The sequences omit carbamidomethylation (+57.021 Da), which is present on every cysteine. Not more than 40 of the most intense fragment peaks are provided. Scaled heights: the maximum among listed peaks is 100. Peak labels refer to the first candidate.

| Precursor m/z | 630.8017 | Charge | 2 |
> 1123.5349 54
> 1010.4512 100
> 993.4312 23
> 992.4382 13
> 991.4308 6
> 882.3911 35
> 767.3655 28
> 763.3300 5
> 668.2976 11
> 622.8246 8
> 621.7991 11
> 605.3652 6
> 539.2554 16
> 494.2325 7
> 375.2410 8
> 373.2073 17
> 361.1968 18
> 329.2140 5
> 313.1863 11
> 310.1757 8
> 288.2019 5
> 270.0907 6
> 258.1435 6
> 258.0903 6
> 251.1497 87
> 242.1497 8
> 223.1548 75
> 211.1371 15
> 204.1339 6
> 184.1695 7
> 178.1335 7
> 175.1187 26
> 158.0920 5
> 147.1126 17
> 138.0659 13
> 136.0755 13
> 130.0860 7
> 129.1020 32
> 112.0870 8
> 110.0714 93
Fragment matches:
110.0714: H immonium
112.0870: R-NH3 immonium
136.0755: Y immonium
158.0920: y1-NH3
175.1187: y1
223.1548: a2
242.1497: internal LQ
251.1497: b2
361.1968: b3-H2O
494.2325: b4
539.2554: y4
621.7991: parent-H2O++
668.2976: y5
767.3655: y6
882.3911: y7
992.4382: y8-H2O
993.4312: y8-NH3
1010.4512: y8
1123.5349: y9
Proposed peptide: HLQDVESNYR
P(correct): 0.99
Modifications: none | Formula: C53H81N17O19 | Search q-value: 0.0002 | Protein match: Major antigen-like (LOC116302482, A0A6P8ILJ0) | Residues: 629-638 | Residues whose order the peaks leave open: S7-Y9

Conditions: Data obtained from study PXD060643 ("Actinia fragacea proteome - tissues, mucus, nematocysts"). The biological material was derived from Actinia fragacea. Sample conditions: material: nematocysts; extract: SDT buffer protein extract, trypsin digest. Protein digestion was performed with trypsin. Mass spectrometer: Q Exactive HF.